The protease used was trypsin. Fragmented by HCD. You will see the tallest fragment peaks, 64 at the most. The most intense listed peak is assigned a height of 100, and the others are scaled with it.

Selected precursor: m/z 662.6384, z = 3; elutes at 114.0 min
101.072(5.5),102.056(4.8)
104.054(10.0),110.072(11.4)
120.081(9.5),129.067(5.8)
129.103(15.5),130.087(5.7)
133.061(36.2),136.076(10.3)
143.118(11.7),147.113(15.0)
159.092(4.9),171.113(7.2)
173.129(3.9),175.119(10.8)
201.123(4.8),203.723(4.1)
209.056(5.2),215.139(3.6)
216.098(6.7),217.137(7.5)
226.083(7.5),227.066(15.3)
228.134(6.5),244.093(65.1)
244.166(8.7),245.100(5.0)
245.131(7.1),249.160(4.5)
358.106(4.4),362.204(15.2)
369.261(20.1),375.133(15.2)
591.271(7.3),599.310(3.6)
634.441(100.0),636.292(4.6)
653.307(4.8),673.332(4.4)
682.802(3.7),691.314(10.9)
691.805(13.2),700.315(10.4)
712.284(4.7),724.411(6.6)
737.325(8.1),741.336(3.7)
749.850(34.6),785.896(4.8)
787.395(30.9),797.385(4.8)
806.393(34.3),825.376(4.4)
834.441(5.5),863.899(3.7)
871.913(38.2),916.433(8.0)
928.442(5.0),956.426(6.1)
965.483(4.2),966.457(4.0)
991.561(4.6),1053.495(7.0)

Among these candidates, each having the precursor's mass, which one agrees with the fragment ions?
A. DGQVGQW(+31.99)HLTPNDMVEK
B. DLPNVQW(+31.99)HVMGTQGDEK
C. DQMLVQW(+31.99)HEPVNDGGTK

C
Counting the matched b and y ions gives 2 for A, 1 for B and 13 for C.

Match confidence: good, 90%
Fragment ions: {"Q immonium": 101.072, "E immonium": 102.056, "M immonium": 104.054, "H immonium": 110.072, "y1-H2O": 129.103, "y1-NH3": 130.087, "y1": 147.113, "W immonium": 159.092, "a2": 216.098, "int. ML-CO": 217.137, "b2-H2O": 226.083, "b2-NH3": 227.066, "int. VQ": 228.134, "b2": 244.093, "int. ML": 245.131, "b3-NH3": 358.106, "y4": 362.204, "b3": 375.133, "y6": 591.271, "y11^2+": 636.292, "y12-H2O^2+": 691.314, "y12-NH3^2+": 691.805, "y12^2+": 700.315, "y13-NH3^2+": 741.336, "y13^2+": 749.850, "y8": 787.395, "y14-H2O^2+": 797.385, "y14^2+": 806.393, "y15^2+": 871.913, "y9": 916.433, "y10": 1053.495}